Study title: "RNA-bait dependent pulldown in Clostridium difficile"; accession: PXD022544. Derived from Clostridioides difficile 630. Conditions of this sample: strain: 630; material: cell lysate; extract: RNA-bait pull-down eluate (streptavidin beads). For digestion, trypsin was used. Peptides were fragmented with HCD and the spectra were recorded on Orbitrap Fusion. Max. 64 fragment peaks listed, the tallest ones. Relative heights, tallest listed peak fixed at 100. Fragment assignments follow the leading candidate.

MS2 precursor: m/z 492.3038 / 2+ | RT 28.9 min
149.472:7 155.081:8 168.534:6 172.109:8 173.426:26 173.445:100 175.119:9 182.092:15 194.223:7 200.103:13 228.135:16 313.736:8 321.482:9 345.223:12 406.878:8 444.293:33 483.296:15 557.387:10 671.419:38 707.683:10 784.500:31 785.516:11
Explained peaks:
* 172.109 = a2
* 175.119 = y1
* 182.092 = b2-H2O
* 200.103 = b2
* 228.135 = internal IN
* 345.223 = y3
* 444.293 = y4
* 483.296 = precursor-H2O++
* 557.387 = y5
* 671.419 = y6
* 784.500 = y7
Assignment: QAINIVLGR
Confidence: firm, 99%
Formula: C43H78N14O12
Calculated monoisotopic mass: 982.5924 Da
Explained intensity: 50%
Bonds covered: 6 of 8
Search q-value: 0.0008
Species: Clostridioides difficile
Neutral mass: 982.593 Da
Order taken from the database: Q1-A2, L7-G8